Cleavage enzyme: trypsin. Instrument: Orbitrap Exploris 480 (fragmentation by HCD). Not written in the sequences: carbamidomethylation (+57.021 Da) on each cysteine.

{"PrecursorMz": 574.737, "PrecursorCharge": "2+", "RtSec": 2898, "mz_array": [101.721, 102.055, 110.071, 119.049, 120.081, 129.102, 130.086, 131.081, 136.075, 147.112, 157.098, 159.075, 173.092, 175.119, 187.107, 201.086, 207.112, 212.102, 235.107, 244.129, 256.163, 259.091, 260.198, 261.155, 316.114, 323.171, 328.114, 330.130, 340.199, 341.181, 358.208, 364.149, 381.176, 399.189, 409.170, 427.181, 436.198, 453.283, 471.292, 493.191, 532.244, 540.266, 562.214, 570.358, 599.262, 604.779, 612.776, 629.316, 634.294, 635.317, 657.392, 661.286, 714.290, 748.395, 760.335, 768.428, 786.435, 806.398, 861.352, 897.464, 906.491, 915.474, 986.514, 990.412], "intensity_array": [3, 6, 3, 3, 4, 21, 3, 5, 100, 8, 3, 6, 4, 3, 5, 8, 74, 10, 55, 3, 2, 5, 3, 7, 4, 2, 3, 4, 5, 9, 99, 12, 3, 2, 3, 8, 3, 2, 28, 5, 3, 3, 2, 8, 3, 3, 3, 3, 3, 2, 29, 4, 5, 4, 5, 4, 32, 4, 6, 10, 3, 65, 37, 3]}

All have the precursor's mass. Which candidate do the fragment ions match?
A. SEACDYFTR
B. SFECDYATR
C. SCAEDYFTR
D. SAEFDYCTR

D, which is SAEFDYCTR.

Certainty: almost certain
Labelled peaks:
  136.075 immonium Y
  102.055 immonium E
  159.075 b2
  861.352 y6
  131.081 a2
  714.290 y5
  120.081 immonium F
  990.412 y7
  175.119 y1
  599.262 y4
  436.198 y3
Likely co-fragmented peptide: YAEESVLPNK, 2+, precursor 575.29. Ions: y1 147.112, b2 235.107, y2 261.155, y3 358.208, b3 364.149, y4 471.292, b4 493.191, y5 570.358, y6 657.392, y7 786.435, y8 915.474, y9 986.514